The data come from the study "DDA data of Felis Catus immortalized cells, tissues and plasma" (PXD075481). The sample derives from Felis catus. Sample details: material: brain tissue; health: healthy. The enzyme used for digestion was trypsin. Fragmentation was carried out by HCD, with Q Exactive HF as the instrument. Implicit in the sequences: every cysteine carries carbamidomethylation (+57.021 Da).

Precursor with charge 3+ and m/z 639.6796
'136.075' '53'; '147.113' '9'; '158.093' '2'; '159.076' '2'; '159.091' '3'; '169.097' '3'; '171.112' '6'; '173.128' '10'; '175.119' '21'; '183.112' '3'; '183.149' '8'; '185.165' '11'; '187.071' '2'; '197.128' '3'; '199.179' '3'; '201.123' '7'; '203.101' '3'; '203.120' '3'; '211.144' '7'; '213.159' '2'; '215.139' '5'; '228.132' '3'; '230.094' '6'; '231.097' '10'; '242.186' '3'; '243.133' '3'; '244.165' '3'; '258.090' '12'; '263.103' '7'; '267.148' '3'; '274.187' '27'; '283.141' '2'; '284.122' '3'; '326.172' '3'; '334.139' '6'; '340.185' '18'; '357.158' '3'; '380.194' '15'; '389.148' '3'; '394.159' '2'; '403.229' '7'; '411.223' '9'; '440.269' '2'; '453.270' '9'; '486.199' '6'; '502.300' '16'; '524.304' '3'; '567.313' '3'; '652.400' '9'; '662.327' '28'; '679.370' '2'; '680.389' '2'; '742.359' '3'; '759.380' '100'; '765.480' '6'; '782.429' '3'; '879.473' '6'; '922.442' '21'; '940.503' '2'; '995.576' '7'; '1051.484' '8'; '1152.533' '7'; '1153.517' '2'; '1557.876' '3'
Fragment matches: 175.119: y1, 274.187: y2, 403.229: y3, 502.300: y4, 662.327: y5, 759.380: y6, 380.194: y6 2+, 922.442: y7, 1051.484: y8, 1152.533: y9, 242.186: b2, 652.400: b6, 765.480: b7, 995.576: b9, 158.093: y1-NH3, 742.359: y6-NH3, 197.128: b4-NH3 2+, 169.097: internal-AP, 183.149: internal-PL-CO, 203.101: internal-TE-CO, 211.144: internal-PL, 215.139: internal-IT, 230.094: internal-PC-CO, 231.097: internal-TE, 243.133: internal-LE, 258.090: internal-PC, 340.185: internal-PLE, 357.158: internal-PCV, 389.148: internal-CVE, 394.159: internal-TEY, 411.223: internal-APLE, 453.270: internal-PLEI, 486.199: internal-PCVE, 136.075: imm. Y
Rank 1: LKAPLEITEYPCVEVR
Estimated confidence: 99%
Runners-up: none in contention
Mods: only the fixed ones | Chemical formula: C86H141N21O26S | Theoretical neutral mass: 1916.0077 Da | Taxon: Felis catus | Order taken from the database: L1-K2, A3-E6